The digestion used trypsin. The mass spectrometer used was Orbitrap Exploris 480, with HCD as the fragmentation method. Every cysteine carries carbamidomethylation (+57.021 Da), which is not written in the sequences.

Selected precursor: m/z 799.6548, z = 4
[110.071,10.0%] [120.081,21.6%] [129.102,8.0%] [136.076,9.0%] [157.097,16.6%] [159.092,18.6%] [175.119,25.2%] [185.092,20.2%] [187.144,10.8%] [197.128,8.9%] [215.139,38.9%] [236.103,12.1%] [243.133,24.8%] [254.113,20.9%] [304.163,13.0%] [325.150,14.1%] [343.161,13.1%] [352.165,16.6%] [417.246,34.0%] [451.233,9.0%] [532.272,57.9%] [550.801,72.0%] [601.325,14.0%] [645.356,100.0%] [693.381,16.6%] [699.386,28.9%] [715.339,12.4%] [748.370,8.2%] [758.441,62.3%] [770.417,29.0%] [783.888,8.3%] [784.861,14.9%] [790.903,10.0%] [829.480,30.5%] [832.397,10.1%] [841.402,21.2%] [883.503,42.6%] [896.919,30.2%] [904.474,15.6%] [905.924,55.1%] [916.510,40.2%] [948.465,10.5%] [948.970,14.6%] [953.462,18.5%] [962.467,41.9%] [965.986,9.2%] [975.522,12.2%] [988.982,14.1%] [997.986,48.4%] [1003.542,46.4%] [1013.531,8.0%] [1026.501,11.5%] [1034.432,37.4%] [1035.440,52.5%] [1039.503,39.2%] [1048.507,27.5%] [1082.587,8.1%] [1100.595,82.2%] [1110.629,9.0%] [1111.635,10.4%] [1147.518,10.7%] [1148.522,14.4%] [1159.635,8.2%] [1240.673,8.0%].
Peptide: ELLTQM(ox)GHLYGHVADELATPSSAILDIER (firm, 99%)
Calculated monoisotopic mass: 3194.5918 Da; Mass error: -0.5 ppm; Bonds covered: 17 of 28; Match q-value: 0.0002
Peak labels:
[110.071,10.0%][immonium H] [120.081,21.6%][unknown] [129.102,8.0%][unknown] [136.076,9.0%][immonium Y] [157.097,16.6%][int(PS-CO)] [159.092,18.6%][unknown] [175.119,25.2%][y(1)] [185.092,20.2%][int(PS)] [187.144,10.8%][unknown] [197.128,8.9%][unknown] [215.139,38.9%][a(2)] [236.103,12.1%][unknown] [243.133,24.8%][b(2)] [254.113,20.9%][unknown] [304.163,13.0%][y(2)] [325.150,14.1%][unknown] [343.161,13.1%][int(PSSA)] [352.165,16.6%][unknown] [417.246,34.0%][y(3)] [451.233,9.0%][unknown] [532.272,57.9%][y(4)] [550.801,72.0%][y(10)++] [601.325,14.0%][y(11)++] [645.356,100.0%][y(5)] [693.381,16.6%][y(13)++] [699.386,28.9%][unknown] [715.339,12.4%][b(6)-NH3] [748.370,8.2%][b(13)++] [758.441,62.3%][y(6)] [770.417,29.0%][unknown] [783.888,8.3%][b(14)++] [784.861,14.9%][unknown] [790.903,10.0%][unknown] [829.480,30.5%][y(7)] [832.397,10.1%][b(15)-H2O++] [841.402,21.2%][b(15)++] [883.503,42.6%][unknown] [896.919,30.2%][b(16)-H2O++] [904.474,15.6%][unknown] [905.924,55.1%][b(16)++] [916.510,40.2%][y(8)] [948.465,10.5%][unknown] [948.970,14.6%][unknown] [953.462,18.5%][b(17)-H2O++] [962.467,41.9%][b(17)++] [965.986,9.2%][unknown] [975.522,12.2%][b(9)-CH4SO] [988.982,14.1%][b(18)-H2O++] [997.986,48.4%][b(18)++] [1003.542,46.4%][y(9)] [1013.531,8.0%][unknown] [1026.501,11.5%][unknown] [1034.432,37.4%][unknown] [1035.440,52.5%][unknown] [1039.503,39.2%][unknown] [1048.507,27.5%][b(19)++] [1082.587,8.1%][y(10)-H2O] [1100.595,82.2%][y(10)] [1110.629,9.0%][unknown] [1111.635,10.4%][unknown] [1147.518,10.7%][unknown] [1148.522,14.4%][unknown] [1159.635,8.2%][unknown] [1240.673,8.0%][unknown].